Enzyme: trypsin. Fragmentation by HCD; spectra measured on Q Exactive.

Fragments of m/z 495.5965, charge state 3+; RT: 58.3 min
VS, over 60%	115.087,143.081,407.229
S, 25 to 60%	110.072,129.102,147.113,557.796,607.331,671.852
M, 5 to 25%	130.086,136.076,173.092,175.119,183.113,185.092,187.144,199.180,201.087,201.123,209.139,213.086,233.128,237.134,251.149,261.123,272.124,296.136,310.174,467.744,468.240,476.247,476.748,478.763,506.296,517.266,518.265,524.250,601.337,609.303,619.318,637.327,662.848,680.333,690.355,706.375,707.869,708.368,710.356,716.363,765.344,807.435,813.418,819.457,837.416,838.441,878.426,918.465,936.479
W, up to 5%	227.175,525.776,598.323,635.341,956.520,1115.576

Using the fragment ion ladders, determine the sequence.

The precursor at m/z 495.5965, charge 3+, has a neutral mass of 1483.768 Da.

Start at 19.018 (water plus a proton) and follow the y series from the C-terminus:
y1 147.113: +128.095 = K
y2 310.174: +163.061 = Y
y3 407.229: +97.055 = P
y4 506.296: +99.067 = V
y5 635.341: +129.045 = E
y6 706.375: +71.034 = A
y7 819.457: +113.082 = L/I
y8 956.520: +137.063 = H
The gap from the last y ion to the whole peptide (MH+) is 528.25, which corresponds to a gap that this step does not resolve

We read the b series from the N-terminus, starting from a proton (1.007):
b2 143.081: +142.074 = possibly A + A
b3 272.124: +129.043 = E

Given the precursor mass, the b ion at 272.124 and the y ion at 956.520 break bonds that are 257.14 apart: a gap that may be E + K, or R + T (this step gives no order)

Sequence with mass gaps: {142.074}E{257.14}HLAEVPYK. Each L may be isoleucine.

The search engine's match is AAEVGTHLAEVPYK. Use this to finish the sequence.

142.074: AA, 142.074 by calculation
257.14: VGT, 257.138 by calculation
Its calculated mass is 1483.767 Da, and the precursor gives 1483.768.

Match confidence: 99%
Annotation:
110.072 Imm-H
115.087 a2
129.102 y1-H2O
130.086 y1-NH3
136.076 Imm-Y
143.081 b2
147.113 y1
173.092 int AE-CO
201.087 int AE
233.128 int PY-CO
251.149 int HL
261.123 int PY
272.124 b3
296.136 int GTH
310.174 y2
407.229 y3
478.763 y8(2+)
506.296 y4
557.796 y10(2+)
598.323 y11-H2O(2+)
607.331 y11(2+)
635.341 y5
662.848 y12-H2O(2+)
671.852 y12(2+)
706.375 y6
819.457 y7
956.520 y8